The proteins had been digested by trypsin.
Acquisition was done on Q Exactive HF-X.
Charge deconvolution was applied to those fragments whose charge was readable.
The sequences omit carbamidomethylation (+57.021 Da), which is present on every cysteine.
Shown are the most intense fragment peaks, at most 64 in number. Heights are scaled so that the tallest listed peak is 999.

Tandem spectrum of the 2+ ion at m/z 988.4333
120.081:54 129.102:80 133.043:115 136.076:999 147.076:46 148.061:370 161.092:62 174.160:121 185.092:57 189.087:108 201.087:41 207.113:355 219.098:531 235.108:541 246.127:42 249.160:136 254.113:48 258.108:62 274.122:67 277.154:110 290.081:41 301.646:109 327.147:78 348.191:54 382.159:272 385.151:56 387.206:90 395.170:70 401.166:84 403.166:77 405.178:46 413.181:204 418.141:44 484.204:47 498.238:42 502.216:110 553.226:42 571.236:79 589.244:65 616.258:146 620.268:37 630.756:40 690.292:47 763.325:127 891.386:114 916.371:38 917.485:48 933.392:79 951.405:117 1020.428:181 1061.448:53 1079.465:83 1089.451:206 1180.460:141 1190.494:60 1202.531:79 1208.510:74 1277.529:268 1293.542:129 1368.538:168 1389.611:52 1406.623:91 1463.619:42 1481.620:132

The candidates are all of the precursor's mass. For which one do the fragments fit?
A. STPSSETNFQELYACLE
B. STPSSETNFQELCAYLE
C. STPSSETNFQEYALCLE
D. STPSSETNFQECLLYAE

Answer: D
Totals of matched b and y ions: 7 for A, 8 for B, 7 for C and 11 for D.

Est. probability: 95%
Marked peaks: 136.08: immonium Y, 235.11: internal YA, 219.10: y2, 148.06: y1, 207.11: internal YA-CO, 382.16: y3, 1368.54: b12, 616.26: internal PSSETN, 249.16: internal LY-CO, 1481.62: b13, 951.41: b9, 133.04: immonium C(cam), 502.22: internal PSSET, 277.15: internal LY, 189.09: b2, 387.21: internal CLL, 401.17: internal PSSE, 1079.47: b10, 933.39: b9-H2O, 571.24: b6-H2O, 403.17: internal ECL, 1208.51: b11, 274.12: internal CL, 589.24: b6, 258.11: internal QE, 161.09: a2, 1190.49: b11-H2O, 185.09: internal PS, 120.08: immonium F, 348.19: internal LYA, 1061.45: b10-H2O, 690.29: b7, 405.18: internal FQE, 418.14: internal QEC, 1463.62: b13-H2O, 246.13: internal CL-CO, 290.08: internal EC, 201.09: y2-H2O